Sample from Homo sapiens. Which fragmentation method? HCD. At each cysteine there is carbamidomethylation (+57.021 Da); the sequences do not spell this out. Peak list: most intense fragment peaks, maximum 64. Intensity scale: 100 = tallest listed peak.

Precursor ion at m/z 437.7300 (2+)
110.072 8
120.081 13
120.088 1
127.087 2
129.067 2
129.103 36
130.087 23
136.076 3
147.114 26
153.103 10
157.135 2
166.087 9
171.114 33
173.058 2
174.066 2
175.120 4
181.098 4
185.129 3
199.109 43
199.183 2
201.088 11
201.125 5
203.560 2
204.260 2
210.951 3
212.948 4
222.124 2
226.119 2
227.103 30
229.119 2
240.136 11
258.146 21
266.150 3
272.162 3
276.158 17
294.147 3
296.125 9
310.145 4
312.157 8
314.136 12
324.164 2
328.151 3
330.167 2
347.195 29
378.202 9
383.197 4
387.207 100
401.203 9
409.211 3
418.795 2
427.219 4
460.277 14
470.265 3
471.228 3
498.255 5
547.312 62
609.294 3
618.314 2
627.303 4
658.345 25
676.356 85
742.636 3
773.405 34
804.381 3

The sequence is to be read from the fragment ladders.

Neutral precursor mass: 873.445 Da, from m/z 437.7300 at charge 2+.

y series, reading in from the C-terminus, initial value water plus a proton (19.018):
y1 147.114: +128.096 = K
y2 276.158: +129.044 = E
y3 347.195: +71.037 = A
y4 460.277: +113.082 = L/I
y5 547.312: +87.035 = S
y6 676.356: +129.044 = E
y7 773.405: +97.049 = P
Delta (MH+ - last y): 101.05 = T

b-ion series, N-terminus onward, starting at 1.007 (a proton):
b2 199.109: +198.102 = a gap that fits P + T (order open)
b3 328.151: +129.042 = E

Answer: the peptide is TPESLAEK, with calculated mass 873.444 Da. The steps do not tell L from I, so the letters chosen there are not shown by the ladders.

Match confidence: 99%
Peak identities: 129.103 [y1-H2O]; 130.087 [y1-NH3]; 147.114 [y1]; 157.135 [int. LA-CO]; 171.114 [a2]; 181.098 [b2-H2O]; 185.129 [int. LA]; 199.109 [b2]; 201.088 [int. AE]; 201.125 [int. SL]; 227.103 [int. PE]; 258.146 [y2-H2O]; 272.162 [int. SLA]; 276.158 [y2]; 296.125 [int. PES-H2O]; 310.145 [b3-H2O]; 314.136 [int. PES]; 328.151 [b3]; 330.167 [y3-NH3]; 347.195 [y3]; 378.202 [y7-H2O(2+)]; 387.207 [y7(2+)]; 401.203 [int. ESLA]; 427.219 [int. PESL]; 460.277 [y4]; 498.255 [int. PESLA]; 547.312 [y5]; 627.303 [int. PESLAE]; 658.345 [y6-H2O]; 676.356 [y6]; 773.405 [y7]